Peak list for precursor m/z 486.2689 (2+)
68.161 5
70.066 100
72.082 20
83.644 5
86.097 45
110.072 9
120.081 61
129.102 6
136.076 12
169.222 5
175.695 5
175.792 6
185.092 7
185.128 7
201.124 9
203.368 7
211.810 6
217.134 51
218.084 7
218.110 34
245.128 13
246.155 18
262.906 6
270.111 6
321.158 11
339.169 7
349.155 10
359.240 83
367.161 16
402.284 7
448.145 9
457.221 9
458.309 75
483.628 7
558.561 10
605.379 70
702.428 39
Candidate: [Gln->pyro-Glu]-QASPFVLRA - very high, 99%
Chemical formula: C45H70N12O12; Calculated monoisotopic mass: 970.5236 Da; Matched intensity: 78%; Observed mass: 970.523 Da; Order taken from the database: Q1-S3, R8-A9
Labelled peaks: 70.07 immonium P; 72.08 immonium V; 86.10 immonium L/I; 120.08 immonium F; 185.09 SP internal; 217.13 PF-CO internal; 245.13 PF internal; 246.16 y2; 270.11 b3; 339.17 a4; 349.16 b4-H2O; 359.24 y3; 367.16 b4; 458.31 y4; 605.38 y5; 702.43 y6

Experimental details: The material is from Homo sapiens. Recorded for this sample: extract: MHC class I immunoprecipitated peptides. Digestion: none; peptides measured without protease treatment. Analysis was carried out on orbitrap.